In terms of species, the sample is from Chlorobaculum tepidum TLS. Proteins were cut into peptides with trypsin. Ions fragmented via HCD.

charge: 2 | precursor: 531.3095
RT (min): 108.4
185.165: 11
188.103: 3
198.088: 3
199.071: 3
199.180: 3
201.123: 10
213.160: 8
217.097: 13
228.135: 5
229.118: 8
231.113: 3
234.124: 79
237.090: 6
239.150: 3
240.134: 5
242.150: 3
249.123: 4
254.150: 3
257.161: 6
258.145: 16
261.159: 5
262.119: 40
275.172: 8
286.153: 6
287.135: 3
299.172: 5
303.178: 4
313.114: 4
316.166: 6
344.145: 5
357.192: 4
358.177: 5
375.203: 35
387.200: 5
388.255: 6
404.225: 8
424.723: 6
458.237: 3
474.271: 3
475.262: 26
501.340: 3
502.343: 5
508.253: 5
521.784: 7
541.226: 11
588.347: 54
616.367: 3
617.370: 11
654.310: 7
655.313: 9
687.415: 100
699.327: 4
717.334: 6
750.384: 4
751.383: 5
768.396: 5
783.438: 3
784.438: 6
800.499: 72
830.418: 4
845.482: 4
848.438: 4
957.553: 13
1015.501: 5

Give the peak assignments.
y6 (687.415), a2 (234.124), y7 (800.499), y5 (588.347), b2 (262.119), b3 (375.203), y4 (475.262), internal IV-CO (185.165), y3 (404.225), internal IV (213.160), y2-NH3 (286.153), y3-NH3 (387.200), internal FI (261.159), b3-NH3 (358.177), b3-H2O (357.192), y2 (303.178), y4-NH3 (458.237), b4 (474.271)

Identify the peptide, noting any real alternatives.
NFIVLATQR
Assignment confidence: 0.99

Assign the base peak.
The peak at m/z 687.415 belongs to y6, i.e. the last 6 residues (VLATQR), charge 1+.